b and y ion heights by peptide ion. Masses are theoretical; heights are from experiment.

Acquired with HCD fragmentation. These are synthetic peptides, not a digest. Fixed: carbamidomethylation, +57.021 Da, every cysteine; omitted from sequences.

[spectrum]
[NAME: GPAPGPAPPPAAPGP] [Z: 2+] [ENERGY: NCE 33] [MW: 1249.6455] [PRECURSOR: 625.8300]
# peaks
116.071	21 [y1]
155.081	21 [b2]
173.092	29 [y2]
226.119	4 [b3]
270.145	100 [y3]
323.171	10 [b4]
341.182	6 [y4]
380.193	1 [b5]
477.246	1 [b6]
509.272	1 [y6]
548.283	12 [b7]
606.325	3 [y7]
645.336	3 [b8]
703.377	10 [y8]
742.388	2 [b9]
910.478	11 [b11]
981.515	54 [b12]
1025.542	2 [y12]
1135.589	3 [b14]

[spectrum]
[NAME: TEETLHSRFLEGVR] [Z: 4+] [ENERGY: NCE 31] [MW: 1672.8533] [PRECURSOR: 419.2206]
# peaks
175.119	13 [y1]
231.098	21 [b2]
274.187	1 [y2]
331.209	18 [y3]
360.140	3 [b3]
367.537	36 [y9(3+)]
405.232	10 [y10(3+)]
438.756	7 [y7(2+)]
438.914	10 [y11(3+)]
460.251	15 [y4]
461.188	1 [b4]
477.736	2 [b8(2+)]
481.928	9 [y12(3+)]
482.272	92 [y8(2+)]
524.943	5 [y13(3+)]
550.802	100 [y9(2+)]
573.336	6 [y5]
607.344	35 [y10(2+)]
657.867	40 [y11(2+)]
672.333	1 [b11(2+)]
700.844	1 [b12(2+)]
720.404	6 [y6]
722.389	6 [y12(2+)]

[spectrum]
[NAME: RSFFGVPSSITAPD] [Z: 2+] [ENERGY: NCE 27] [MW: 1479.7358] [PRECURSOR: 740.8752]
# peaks
231.098	100 [y2]
244.140	1 [b2]
302.135	9 [y3]
391.209	1 [b3]
396.214	1 [b7(2+)]
403.182	1 [y4]
439.730	1 [b8(2+)]
483.246	1 [b9(2+)]
516.266	1 [y5]
538.277	1 [b4]
539.788	1 [b10(2+)]
590.311	7 [b11(2+)]
595.299	1 [b5]
625.830	1 [b12(2+)]
674.356	1 [b13(2+)]
694.367	38 [b6]
787.383	5 [y8]
791.420	1 [b7]
878.452	2 [b8]
965.484	4 [b9]
1078.568	5 [b10]
1179.616	5 [b11]
1250.653	36 [b12]

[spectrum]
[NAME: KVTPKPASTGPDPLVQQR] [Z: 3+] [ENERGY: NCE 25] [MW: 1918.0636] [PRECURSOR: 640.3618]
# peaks
175.119	3 [y1]
228.171	15 [b2]
303.178	5 [y2]
326.213	1 [b6(2+)]
329.218	22 [b3]
361.732	1 [b7(2+)]
370.724	58 [y6(2+)]
405.248	2 [b8(2+)]
426.271	1 [b4]
428.238	1 [y7(2+)]
431.236	19 [y3]
455.771	5 [b9(2+)]
476.764	45 [y8(2+)]
484.282	11 [b10(2+)]
505.275	26 [y9(2+)]
530.305	19 [y4]
532.809	3 [b11(2+)]
554.366	8 [b5]
555.799	7 [y10(2+)]
590.322	94 [b12(2+)]
599.315	2 [y11(2+)]
638.848	4 [b13(2+)]
643.389	10 [y5]
651.419	1 [b6]
683.360	20 [y13(2+)]
695.390	9 [b14(2+)]
722.456	3 [b7]
740.441	100 [y6]
744.925	8 [b15(2+)]
747.407	6 [y14(2+)]
795.934	33 [y15(2+)]
808.954	2 [b16(2+)]
809.488	5 [b8]
846.457	63 [y16(2+)]
855.468	10 [y7]
872.983	2 [b17(2+)]
895.992	37 [y17(2+)]
910.536	10 [b9]
952.521	17 [y8]
967.557	19 [b10]
1009.543	9 [y9]
1110.590	2 [y10]
1179.637	12 [b12]
1197.622	1 [y11]
1268.659	1 [y12]
1365.712	4 [y13]

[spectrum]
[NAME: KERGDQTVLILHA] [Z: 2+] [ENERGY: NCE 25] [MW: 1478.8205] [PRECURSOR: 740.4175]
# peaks
227.114	100 [y2]
340.198	41 [y3]
453.282	8 [y4]
457.738	7 [b8(2+)]
514.280	36 [b9(2+)]
566.366	6 [y5]
570.822	53 [b10(2+)]
586.294	13 [b5]
611.849	5 [y11(2+)]
627.364	29 [b11(2+)]
695.894	100 [b12(2+)]
894.541	5 [y8]
914.469	10 [b8]
1027.553	14 [b9]
1066.589	3 [y10]
1140.637	37 [b10]
1253.721	61 [b11]

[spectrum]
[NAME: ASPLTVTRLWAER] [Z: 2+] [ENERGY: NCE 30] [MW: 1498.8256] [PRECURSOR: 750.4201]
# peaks
175.119	100 [y1]
304.162	5 [y2]
375.199	5 [y3]
561.278	16 [y4]
663.364	59 [b12(2+)]
671.385	54 [y11(2+)]
674.362	21 [y5]
714.902	9 [y12(2+)]
826.478	7 [b8]
939.562	5 [b9]
1125.641	7 [b10]
1325.721	70 [b12]

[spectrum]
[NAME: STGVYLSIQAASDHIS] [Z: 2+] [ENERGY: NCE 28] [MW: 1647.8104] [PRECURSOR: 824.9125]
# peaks
106.050	1 [y1]
110.071	3 [immonium H]
189.087	10 [b2]
246.108	29 [b3]
345.177	38 [b4]
356.193	12 [y3]
471.220	4 [y4]
508.240	16 [b5]
558.252	19 [y5]
621.324	10 [b6]
629.289	19 [y6]
652.828	6 [y12(2+)]
700.326	31 [y7]
708.356	6 [b7]
772.391	3 [b15(2+)]
828.385	31 [y8]
941.469	35 [y9]
949.499	2 [b9]
1020.536	4 [b10]
1028.501	100 [y10]
1141.585	58 [y11]
1304.648	62 [y12]
1460.738	6 [y14]

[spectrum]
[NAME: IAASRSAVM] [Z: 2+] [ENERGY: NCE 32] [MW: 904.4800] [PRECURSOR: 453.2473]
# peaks
150.058	30 [y1]
185.128	24 [b2]
249.127	3 [y2]
256.166	1 [b3]
293.669	1 [b6(2+)]
329.188	2 [b7(2+)]
499.299	1 [b5]
563.297	2 [y5]
586.331	3 [b6]
650.329	12 [y6]
657.368	20 [b7]
721.366	100 [y7]
756.436	14 [b8]
792.403	70 [y8]

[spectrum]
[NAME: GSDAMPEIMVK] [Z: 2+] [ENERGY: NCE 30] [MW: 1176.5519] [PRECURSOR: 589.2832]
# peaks
145.061	6 [b2]
147.113	5 [y1]
246.181	3 [y2]
260.088	19 [b3]
331.125	23 [b4]
358.704	6 [y6(2+)]
377.222	8 [y3]
424.224	2 [y7(2+)]
462.165	7 [b5]
490.306	8 [y4]
619.348	2 [y5]
716.401	100 [y6]
847.442	23 [y7]
918.479	10 [y8]
1033.506	7 [y9]

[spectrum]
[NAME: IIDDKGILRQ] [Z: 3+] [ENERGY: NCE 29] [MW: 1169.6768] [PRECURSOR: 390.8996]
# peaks
147.076	5 [y1]
227.175	5 [b2]
303.178	7 [y2]
357.735	32 [y6(2+)]
415.248	41 [y7(2+)]
416.262	28 [y3]
472.762	96 [y8(2+)]
529.304	57 [y9(2+)]
586.367	100 [y5]
642.346	3 [b6]
714.462	14 [y6]
829.489	8 [y7]
944.516	9 [y8]